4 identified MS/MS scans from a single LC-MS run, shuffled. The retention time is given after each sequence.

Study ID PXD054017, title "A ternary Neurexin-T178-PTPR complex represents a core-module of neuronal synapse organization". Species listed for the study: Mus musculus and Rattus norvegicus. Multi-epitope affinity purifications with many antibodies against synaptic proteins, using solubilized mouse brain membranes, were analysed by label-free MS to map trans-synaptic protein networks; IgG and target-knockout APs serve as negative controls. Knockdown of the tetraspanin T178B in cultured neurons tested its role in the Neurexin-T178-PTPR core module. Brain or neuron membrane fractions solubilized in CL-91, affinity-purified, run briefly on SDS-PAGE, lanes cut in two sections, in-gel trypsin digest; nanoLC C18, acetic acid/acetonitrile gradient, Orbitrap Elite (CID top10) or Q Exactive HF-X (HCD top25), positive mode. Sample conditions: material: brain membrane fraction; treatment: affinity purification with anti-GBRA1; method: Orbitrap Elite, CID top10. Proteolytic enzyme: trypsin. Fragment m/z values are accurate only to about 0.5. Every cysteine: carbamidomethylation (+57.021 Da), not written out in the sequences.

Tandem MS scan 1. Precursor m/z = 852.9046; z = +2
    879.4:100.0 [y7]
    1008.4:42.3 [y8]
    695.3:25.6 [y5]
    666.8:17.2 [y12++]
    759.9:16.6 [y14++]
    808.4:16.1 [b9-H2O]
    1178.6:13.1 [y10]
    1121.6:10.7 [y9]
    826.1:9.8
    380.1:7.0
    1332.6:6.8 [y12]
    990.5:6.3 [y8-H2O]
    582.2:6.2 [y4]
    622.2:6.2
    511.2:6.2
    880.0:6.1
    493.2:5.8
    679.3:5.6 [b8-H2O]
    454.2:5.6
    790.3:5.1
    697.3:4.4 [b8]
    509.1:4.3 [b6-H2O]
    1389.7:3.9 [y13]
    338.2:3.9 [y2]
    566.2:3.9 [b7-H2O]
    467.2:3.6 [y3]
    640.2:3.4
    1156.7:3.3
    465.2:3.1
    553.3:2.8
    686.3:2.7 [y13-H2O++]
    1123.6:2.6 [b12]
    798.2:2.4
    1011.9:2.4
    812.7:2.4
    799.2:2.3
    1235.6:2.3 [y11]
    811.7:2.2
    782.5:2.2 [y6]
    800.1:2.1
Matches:
1. SVEGPGGLEPSLDEYR, probability 99%
RT (min): 51.9

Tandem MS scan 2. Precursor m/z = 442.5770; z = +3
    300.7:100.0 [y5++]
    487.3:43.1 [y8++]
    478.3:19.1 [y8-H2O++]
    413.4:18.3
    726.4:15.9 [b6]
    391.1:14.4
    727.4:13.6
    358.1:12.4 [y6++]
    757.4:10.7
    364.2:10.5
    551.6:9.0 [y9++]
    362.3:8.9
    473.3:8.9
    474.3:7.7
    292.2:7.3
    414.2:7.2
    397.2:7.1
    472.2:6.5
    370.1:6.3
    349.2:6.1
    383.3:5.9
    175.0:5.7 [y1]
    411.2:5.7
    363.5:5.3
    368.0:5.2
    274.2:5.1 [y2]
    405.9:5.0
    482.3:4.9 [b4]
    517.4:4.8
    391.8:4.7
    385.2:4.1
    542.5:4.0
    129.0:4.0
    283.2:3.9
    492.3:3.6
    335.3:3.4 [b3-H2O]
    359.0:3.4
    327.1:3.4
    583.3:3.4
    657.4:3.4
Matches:
1. (-17.03)-QLKEEDGLRVR, probability 99%
RT (min): 37.8

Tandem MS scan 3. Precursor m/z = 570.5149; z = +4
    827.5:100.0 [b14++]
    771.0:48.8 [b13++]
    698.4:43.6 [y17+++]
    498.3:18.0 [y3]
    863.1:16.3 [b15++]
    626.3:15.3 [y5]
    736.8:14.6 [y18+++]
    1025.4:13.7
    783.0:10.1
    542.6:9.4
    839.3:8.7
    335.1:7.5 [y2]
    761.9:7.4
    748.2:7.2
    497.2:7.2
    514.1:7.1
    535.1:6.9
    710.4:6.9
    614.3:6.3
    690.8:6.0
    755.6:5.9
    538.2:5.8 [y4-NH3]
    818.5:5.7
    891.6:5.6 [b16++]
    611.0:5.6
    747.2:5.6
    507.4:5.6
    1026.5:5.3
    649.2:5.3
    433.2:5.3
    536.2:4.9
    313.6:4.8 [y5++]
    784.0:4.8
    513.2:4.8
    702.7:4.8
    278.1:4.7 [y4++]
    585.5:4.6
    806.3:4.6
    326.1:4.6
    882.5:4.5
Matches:
1. ADFSEAYKRLDEDLAGYCR, probability 99%
RT (min): 65.0

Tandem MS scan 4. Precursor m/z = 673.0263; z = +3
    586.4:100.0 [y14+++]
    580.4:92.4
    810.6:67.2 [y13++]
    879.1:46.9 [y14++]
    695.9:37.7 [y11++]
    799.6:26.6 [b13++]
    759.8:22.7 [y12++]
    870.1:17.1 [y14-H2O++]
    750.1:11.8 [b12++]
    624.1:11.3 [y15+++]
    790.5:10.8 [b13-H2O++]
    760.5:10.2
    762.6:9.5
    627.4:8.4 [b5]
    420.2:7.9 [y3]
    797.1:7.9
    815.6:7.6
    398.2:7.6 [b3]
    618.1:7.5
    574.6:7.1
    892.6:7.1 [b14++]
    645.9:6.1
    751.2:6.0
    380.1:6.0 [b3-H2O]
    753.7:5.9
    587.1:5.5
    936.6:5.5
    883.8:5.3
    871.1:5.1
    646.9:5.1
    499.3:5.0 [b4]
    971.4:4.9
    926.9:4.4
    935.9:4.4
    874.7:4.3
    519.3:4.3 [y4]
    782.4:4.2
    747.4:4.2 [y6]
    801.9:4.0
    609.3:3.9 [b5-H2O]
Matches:
1. FIHTKPNRFEEVVWSK, probability 99%
RT (min): 44.7